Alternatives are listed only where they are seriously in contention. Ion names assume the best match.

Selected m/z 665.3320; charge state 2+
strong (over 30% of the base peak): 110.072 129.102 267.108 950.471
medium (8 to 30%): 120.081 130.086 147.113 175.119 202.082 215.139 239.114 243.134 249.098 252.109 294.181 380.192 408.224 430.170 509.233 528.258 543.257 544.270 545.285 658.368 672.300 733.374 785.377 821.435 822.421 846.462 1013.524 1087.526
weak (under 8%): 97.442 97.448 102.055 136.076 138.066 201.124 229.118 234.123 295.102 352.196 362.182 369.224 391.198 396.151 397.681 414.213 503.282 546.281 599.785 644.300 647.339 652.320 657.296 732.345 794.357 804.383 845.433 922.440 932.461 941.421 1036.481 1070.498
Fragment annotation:
- 147.113: y1 +K
- 294.181: y2 +F
- 408.224: y3 +N
- 545.285: y4 +H
- 658.368: y5 +I
- 821.435: y6 +Y
- 950.471: y7 +E
- 1087.526: y8 +H
- 544.270: y8^2
- 243.134: b2 +LE
- 380.192: b3 +H
- 509.233: b4 +E
- 672.300: b5 +Y
- 785.377: b6 +I
- 922.440: b7 +H
- 1036.481: b8 +N
- 129.102: y1-18
- 130.086: y1-17
- 391.198: y3-17
- 528.258: y4-17
- 932.461: y7-18
- 1070.498: y8-17
- 599.785: y9-18^2
- 362.182: b3-18
- 215.139: a2
- 352.196: a3
- 644.300: a5
- 239.114: int. EH-28
- 249.098: int. EH-18
- 252.109: int. HN
- 267.108: int. EH
- 396.151: int. EHE
- 414.213: int. YIH
- 430.170: int. HEY
- 543.257: int. HEYI
- 102.055: immonium E
- 110.072: immonium H
- 120.081: immonium F
- 136.076: immonium Y
Assignment: LEHEYIHNFK
Estimated confidence: 99%
Other possibilities: n/a
Modified residues: none | Calculated mass: 1328.6513 Da | Error: -1.4 ppm | Order taken from the database: L1-E2

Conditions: Sampled organism(s): Mus musculus. Recorded for this sample: material: whole brain lysate immunoprecipitate; treatment: anti-Gαo IP, GTPγS; dose: 100 µM nucleotide; extract: gel plug in-gel tryptic digest. The proteins underwent trypsin digestion. Tandem mass spectra were obtained on Q Exactive Plus by means of HCD fragmentation.